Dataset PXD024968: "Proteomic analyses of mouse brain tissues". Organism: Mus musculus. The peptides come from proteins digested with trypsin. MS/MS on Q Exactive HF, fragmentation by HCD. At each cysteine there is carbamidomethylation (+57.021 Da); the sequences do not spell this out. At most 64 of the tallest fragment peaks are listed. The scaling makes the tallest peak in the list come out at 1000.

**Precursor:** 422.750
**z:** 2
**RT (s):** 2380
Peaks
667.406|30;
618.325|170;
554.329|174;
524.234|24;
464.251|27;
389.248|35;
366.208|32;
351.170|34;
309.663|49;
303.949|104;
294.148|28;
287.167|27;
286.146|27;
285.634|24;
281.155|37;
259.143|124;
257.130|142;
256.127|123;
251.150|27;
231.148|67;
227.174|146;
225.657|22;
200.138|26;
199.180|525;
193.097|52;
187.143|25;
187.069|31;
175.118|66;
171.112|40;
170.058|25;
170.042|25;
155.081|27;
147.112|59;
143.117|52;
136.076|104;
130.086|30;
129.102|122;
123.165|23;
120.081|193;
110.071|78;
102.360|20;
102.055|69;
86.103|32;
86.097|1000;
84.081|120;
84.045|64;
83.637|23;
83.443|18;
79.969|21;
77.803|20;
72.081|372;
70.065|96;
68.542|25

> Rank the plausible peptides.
{"LLGPLGM(+15.99)K": 0.99}

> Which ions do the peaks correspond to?
Imm-P (70.065) | Imm-K-NH3 (84.081) | Imm-L/I (86.097) | y1-H2O (129.102) | y1-NH3 (130.086) | internal-LG-CO (143.117) | y1 (147.112) | internal-GP (155.081) | internal-LG (171.112) | a2 (199.180) | b2 (227.174) | y5++ (281.155) | y3-CH4SO (287.167) | y2 (294.148) | y6++ (309.663) | y3 (351.170) | y7++ (366.208) | y4 (464.251) | y6-CH4SO (554.329) | y6 (618.325)

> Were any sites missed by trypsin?
No site was missed.